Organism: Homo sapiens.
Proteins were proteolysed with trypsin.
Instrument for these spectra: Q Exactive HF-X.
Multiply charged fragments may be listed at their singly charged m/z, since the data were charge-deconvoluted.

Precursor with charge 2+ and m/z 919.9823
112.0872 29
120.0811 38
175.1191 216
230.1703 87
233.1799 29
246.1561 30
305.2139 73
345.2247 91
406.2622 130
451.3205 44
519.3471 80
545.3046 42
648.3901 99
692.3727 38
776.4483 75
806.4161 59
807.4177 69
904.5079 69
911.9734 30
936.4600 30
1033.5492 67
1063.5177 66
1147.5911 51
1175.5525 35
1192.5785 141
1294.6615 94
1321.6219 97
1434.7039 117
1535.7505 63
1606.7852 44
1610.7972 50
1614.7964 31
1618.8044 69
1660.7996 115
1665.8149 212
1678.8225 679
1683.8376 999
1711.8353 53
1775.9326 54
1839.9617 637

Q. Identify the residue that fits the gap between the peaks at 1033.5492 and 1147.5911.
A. Delta = 114.0419; match: asparagine (N) (residue mass 114.0429).

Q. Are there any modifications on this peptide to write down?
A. Yes. Reportable: a TMTpro tag on the N-terminus.

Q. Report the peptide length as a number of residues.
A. Number of residues: 13.

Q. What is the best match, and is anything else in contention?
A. [TMTpro]-TLEQQENFAEVAR
Certainty: 0.99

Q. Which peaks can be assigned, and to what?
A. imm R-NH3 (112.0872), imm F (120.0811), y1 (175.1191), y2 (246.1561), whole tag (305.2139), y3 (345.2247), b1 (406.2622), b2 (519.3471), y5 (545.3046), b3 (648.3901), y6 (692.3727), b4 (776.4483), y7 (806.4161), b5 (904.5079), b6 (1033.5492), y9 (1063.5177), b7 (1147.5911), b8 (1294.6615)

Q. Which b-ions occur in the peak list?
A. b1, b2, b3, b4, b5, b6, b7 and b8.

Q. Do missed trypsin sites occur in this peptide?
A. No missed sites.